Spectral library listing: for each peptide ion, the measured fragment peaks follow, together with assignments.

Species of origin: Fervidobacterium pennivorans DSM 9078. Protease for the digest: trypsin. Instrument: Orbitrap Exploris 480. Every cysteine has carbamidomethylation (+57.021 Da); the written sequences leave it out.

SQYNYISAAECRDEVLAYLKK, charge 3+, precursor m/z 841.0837
120.081,28 | 129.102,999 [y1-H2O] | 130.086,26 [y1-NH3] | 136.076,255 [imm(Y)] | 147.113,72 [y1] |
164.034,32 | 175.119,53 | 177.102,25 | 181.061,150 | 188.103,33 [a2] |
199.071,75 [b2-NH3] | 216.098,604 [b2] | 226.562,77 | 242.186,71 [int(LK)] | 249.160,39 |
250.120,38 [int(YN-CO)] | 257.196,28 [y2-H2O] | 275.207,130 [y2] | 278.114,130 [int(YN)] | 334.139,29 |
379.161,57 [b3] | 388.292,53 [y3] | 441.176,58 [int(YNY)] | 448.181,28 | 476.176,48 [b4-NH3] |
493.204,27 [b4] | 551.352,43 [y4] | 611.244,30 | 615.346,27 | 622.391,39 [y5] |
639.240,32 [b5-NH3] | 656.271,54 [b5] | 674.326,23 | 674.820,25 | 697.882,24 [y11^2] |
698.384,24 [y11^2 M+1] | 738.367,30 | 738.873,71 | 797.913,32 [y13^2] | 806.403,29 |
833.442,61 [y14^2] | 876.952,225 [y15^2] | 878.922,26 | 933.493,211 [y16^2] | 1015.026,133 [y17^2] |
1048.534,35 | 1072.053,170 [y18^2] | 1131.505,30 | 1145.078,42 | 1153.615,239 |
1155.072,114 | 1202.555,36 | 1250.594,33 | 1251.593,38 | 1346.647,83 |
1347.643,271 | 1348.643,424 | 1365.605,42 | 1478.695,72 | 1591.783,24 |
1592.754,33 | 1755.813,45 | 2031.994,24 | 2032.925,26
P(correct): 99%

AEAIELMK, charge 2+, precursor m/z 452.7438
120.081,253 | 129.066,41 | 129.102,463 [y1-H2O] | 130.086,176 [y1-NH3] | 133.043,56 |
136.076,156 | 138.054,30 | 143.118,44 | 147.113,331 [y1] | 155.081,301 |
156.076,76 | 157.133,178 [int(AI-CO)] | 173.092,999 [a2] | 173.129,57 | 175.119,150 |
183.113,106 | 185.128,175 [int(AI)] | 186.087,32 | 197.127,35 | 201.087,576 [b2] |
201.123,198 | 215.139,59 [int(IE-CO)] | 217.137,29 | 225.098,36 | 226.538,33 |
228.134,33 | 229.117,128 | 241.997,35 | 243.134,145 [int(IE)] | 249.159,31 |
260.143,31 [y2-H2O] | 268.165,29 | 272.125,79 [b3] | 272.171,34 | 278.153,250 [y2] |
288.203,45 | 314.171,307 [int(EAI)] | 356.217,64 [int(IEL)] | 375.234,52 | 391.237,182 [y3] |
425.203,42 | 427.256,143 [int(AIEL)] | 437.252,56 | 445.212,28 | 446.275,79 |
447.275,80 | 470.337,36 | 502.269,76 [y4-H2O] | 520.280,229 [y4] | 543.287,33 |
544.292,43 | 560.315,188 | 561.318,280 | 629.397,29 | 633.363,147 [y5] |
647.388,31 | 673.399,96 | 674.402,256 | 704.400,527 [y6] | 772.400,37 |
788.424,50 | 789.427,275 | 815.433,43 [y7-H2O] | 833.442,79 [y7]
P(correct): 99%

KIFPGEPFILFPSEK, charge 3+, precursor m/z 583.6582
120.081,771 [imm(F)] | 129.102,927 [y1-H2O] | 130.087,159 [y1-NH3] | 136.076,392 | 147.113,221 [y1] |
155.081,95 [int(PG)] | 157.097,133 [int(PS-CO)] | 157.134,83 | 159.091,116 | 169.133,88 |
173.092,860 [y3-H2O^2] | 173.128,159 | 175.119,224 | 185.092,94 [int(PS)] | 185.165,104 |
187.145,72 | 197.129,147 | 199.180,117 [int(IL-CO)] | 201.124,105 | 215.140,89 |
217.134,377 [int(FP-CO)] | 226.553,319 | 227.176,76 [int(IL)] | 231.149,71 | 233.164,162 [int(IF-CO)] |
245.128,288 [int(FP)] | 249.160,75 | 250.119,72 | 253.093,71 | 258.147,82 [y2-H2O] |
261.159,101 [int(IF)] | 268.166,73 | 276.157,83 [y2] | 278.116,71 | 284.124,324 [int(PGE)] |
296.125,124 [int(PSE-H2O)] | 314.135,96 [int(PSE)] | 358.214,109 [int(IFP)] | 363.188,131 [y3] | 389.255,98 [b3] |
403.210,81 | 425.143,76 | 431.194,92 [int(FPGE)] | 441.177,110 | 442.232,93 [y4-H2O] |
460.240,999 [y4] | 484.327,190 | 528.245,90 [int(PGEPF)] | 543.328,72 [b5] | 566.372,82 |
589.293,92 [y5-H2O] | 607.308,505 [y5] | 629.346,91 | 672.372,624 [b6] | 699.338,100 |
720.392,438 [y6] | 767.374,95 | 769.415,84 | 775.410,76 | 833.474,300 [y7] |
888.497,96 [a8] | 916.492,438 [b8] | 980.545,99 [y8] | 1029.575,133 [b9]
P(correct): 99%